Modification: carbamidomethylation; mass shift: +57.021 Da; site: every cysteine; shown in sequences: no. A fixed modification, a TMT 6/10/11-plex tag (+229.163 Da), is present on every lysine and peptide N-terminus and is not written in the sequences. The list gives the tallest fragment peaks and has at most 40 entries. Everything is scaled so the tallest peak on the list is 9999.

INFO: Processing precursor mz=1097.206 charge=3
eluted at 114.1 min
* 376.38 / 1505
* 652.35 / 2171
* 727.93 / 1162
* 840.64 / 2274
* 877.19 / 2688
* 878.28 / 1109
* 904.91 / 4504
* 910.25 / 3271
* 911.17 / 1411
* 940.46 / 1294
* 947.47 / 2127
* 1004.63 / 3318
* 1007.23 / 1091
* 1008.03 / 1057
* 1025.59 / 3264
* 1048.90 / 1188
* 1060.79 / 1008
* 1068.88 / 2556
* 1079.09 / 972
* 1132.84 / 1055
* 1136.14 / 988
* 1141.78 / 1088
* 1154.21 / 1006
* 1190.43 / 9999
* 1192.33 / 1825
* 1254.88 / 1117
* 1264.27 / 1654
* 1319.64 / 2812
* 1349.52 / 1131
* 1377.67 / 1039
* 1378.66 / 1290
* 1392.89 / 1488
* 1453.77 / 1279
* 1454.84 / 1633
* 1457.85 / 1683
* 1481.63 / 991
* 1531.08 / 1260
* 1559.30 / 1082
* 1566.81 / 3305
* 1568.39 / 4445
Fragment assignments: 376.38 is y1, 652.35 is y3, 840.64 is b14^2, 904.91 is b15^2, 910.25 is y5, 911.17 is y5 iso1, 940.46 is b16^2, 1004.63 is b17^2, 1025.59 is y6, 1068.88 is b18^2, 1190.43 is b20^2, 1319.64 is b22^2, 1453.77 is b12, 1457.85 is b24^2, 1481.63 is y10
Possible identities:
* SFGTRPLSSGFSPEEAQQQ[Deamidated]DEEFEK - low, 55%
* SFGTRPLSSGFSPEEAQQ[Deamidated]QDEEFEK - very low, 25%
* SFGTRPLSSGFSPEEAQ[Deamidated]QQDEEFEK - very low, 15%
Too few site-determining ions to place the modification firmly.
Source protein: 182 kDa tankyrase-1-binding protein (TNKS1BP1, Q9C0C2)
Species: Homo sapiens
Precursor neutral mass: 3288.596 Da

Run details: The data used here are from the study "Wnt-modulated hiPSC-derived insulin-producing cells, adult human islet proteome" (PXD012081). Organism of origin: Homo sapiens. Conditions of this sample: run type: fraction series; material: hiPSC-derived pancreatic endocrine cells and adult pancreatic islets (mixed in TMT pool); extract: basic pH reversed-phase peptide fraction. Proteins were digested with trypsin. Fragmentation was carried out by CID, with Orbitrap Fusion as the instrument. Low-resolution MS/MS; allow 0.5 m/z on fragment masses.